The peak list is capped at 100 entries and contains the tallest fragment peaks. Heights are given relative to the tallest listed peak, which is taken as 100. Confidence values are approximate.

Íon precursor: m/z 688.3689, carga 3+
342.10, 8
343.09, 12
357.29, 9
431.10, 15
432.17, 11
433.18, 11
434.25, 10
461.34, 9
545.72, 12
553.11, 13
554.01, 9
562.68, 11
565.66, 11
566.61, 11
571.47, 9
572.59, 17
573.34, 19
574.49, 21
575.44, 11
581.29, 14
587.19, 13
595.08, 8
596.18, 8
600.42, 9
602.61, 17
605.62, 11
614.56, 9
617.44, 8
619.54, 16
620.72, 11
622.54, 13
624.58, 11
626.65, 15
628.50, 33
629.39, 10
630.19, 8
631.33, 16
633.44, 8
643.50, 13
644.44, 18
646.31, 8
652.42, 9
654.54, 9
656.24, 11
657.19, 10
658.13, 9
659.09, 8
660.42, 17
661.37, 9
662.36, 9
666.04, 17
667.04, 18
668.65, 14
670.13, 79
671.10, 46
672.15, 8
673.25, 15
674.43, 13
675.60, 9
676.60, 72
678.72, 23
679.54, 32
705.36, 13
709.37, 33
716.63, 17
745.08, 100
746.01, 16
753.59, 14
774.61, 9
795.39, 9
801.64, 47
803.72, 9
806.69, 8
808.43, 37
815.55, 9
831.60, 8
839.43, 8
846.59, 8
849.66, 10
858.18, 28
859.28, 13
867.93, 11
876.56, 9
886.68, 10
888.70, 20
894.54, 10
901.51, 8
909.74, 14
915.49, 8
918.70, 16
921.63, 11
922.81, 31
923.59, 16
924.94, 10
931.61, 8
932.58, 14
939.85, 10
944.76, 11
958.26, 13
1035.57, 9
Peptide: FAELLGEVLGDTKSNLEAR at M+1 [98%]
Modifications: none
Chemical formula: C90H148N24O31
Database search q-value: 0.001
Residues the ladder does not order: E7-D11, T12-A18
Annotation: 461.34 b4, 574.49 b5, 602.61 y5 or y11^2, 716.63 y13^2, 745.08 y14^2, 801.64 y15^2, 831.60 a8, 858.18 y16^2, 901.51 y8-NH3, 918.70 y8, 922.81 y17^2, 944.76 b18^2, 958.26 y18^2

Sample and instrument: The peptides result from digestion with trypsin. The instrument in this experiment was LTQ Orbitrap Velos; ions were fragmented by CID. The fragment scans are low resolution (about ±0.5 m/z).